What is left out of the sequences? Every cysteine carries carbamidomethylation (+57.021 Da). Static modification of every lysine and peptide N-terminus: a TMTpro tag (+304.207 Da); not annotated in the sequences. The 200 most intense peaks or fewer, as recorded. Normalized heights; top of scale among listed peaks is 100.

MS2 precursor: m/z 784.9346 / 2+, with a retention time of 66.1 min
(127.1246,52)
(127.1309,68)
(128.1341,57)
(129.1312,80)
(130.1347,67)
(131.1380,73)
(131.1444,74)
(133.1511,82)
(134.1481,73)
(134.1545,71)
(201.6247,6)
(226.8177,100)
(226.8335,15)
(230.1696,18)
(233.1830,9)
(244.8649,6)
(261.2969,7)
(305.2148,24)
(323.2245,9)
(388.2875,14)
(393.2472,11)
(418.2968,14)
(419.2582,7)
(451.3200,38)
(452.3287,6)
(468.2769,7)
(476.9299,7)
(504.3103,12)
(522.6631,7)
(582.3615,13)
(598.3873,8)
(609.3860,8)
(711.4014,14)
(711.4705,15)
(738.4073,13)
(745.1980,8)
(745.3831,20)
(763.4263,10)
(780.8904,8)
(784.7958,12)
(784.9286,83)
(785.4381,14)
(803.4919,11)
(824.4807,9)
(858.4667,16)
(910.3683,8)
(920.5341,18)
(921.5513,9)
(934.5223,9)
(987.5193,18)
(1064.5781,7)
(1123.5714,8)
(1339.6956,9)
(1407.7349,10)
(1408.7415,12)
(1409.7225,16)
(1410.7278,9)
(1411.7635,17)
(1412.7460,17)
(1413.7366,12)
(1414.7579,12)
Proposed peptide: YNYIEMK
Confidence: 99%
PTMs: only the fixed ones | Formula: C60[13C]14H115N11[15N]4O19S | Precursor error: -1.2 ppm | Explained intensity: 57% | Bond coverage: 5 of 6 | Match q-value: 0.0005 | Taxon: Bdellovibrio bacteriovorus | Stretches of unproven order: N2-Y3
Matched peaks:
133.1511  tag reporter
129.1312  tag reporter
131.1444  tag reporter
134.1481  tag reporter
131.1380  tag reporter
134.1545  tag reporter
127.1309  tag reporter
130.1347  tag reporter
128.1341  tag reporter
127.1246  tag reporter
451.3200  y1
305.2148  tag ion
745.3831  b3
858.4667  b4
711.4014  y3
582.3615  y2
824.4807  y4
468.2769  b1

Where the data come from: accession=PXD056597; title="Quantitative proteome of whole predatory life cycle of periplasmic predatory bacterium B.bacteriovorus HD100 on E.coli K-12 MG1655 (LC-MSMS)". Species sampled: Bdellovibrio bacteriovorus HD100. Conditions of this sample: strain: HD100 and K-12 MG1655; material: cell pellet; genotype: wild type; medium: Ca/HEPES buffer. Digestion protease: trypsin. Instrument for these spectra: Orbitrap Fusion Lumos.